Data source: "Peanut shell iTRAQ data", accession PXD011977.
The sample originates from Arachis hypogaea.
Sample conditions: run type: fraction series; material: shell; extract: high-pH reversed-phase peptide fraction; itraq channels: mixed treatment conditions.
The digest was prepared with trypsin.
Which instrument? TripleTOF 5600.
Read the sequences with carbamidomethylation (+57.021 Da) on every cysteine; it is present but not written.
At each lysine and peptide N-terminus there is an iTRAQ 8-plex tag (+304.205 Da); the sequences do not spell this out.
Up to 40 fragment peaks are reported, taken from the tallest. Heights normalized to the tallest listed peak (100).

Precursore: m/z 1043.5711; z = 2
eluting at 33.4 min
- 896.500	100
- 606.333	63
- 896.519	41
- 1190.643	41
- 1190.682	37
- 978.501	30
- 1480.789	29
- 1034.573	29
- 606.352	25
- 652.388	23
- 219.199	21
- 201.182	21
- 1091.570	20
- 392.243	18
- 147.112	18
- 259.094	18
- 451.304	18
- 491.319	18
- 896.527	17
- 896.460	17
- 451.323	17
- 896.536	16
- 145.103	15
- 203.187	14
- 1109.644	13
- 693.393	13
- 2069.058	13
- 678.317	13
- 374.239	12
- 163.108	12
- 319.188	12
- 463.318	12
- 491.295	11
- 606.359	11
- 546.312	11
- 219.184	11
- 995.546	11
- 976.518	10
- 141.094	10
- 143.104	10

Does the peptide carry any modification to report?
Yes, deamidation on N3.

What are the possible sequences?
SVN[+0.9840]SLGDLVPFSNK, probability 0.99

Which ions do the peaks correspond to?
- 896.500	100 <?>
- 606.333	63 <b3>
- 896.519	41 <y5>
- 1190.643	41 <b9>
- 1190.682	37 <?>
- 978.501	30 <b7>
- 1480.789	29 <?>
- 1034.573	29 <parent-H2O^2+>
- 606.352	25 <?>
- 652.388	23 <y3>
- 219.199	21 <?>
- 201.182	21 <?>
- 1091.570	20 <b8>
- 392.243	18 <b1>
- 147.112	18 <?>
- 259.094	18 <?>
- 451.304	18 <?>
- 491.319	18 <b2>
- 896.527	17 <?>
- 896.460	17 <?>
- 451.323	17 <y1>
- 896.536	16 <?>
- 145.103	15 <?>
- 203.187	14 <?>
- 1109.644	13 <?>
- 693.393	13 <?>
- 2069.058	13 <?>
- 678.317	13 <?>
- 374.239	12 <?>
- 163.108	12 <?>
- 319.188	12 <?>
- 463.318	12 <a2>
- 491.295	11 <?>
- 606.359	11 <?>
- 546.312	11 <?>
- 219.184	11 <?>
- 995.546	11 <?>
- 976.518	10 <?>
- 141.094	10 <?>
- 143.104	10 <?>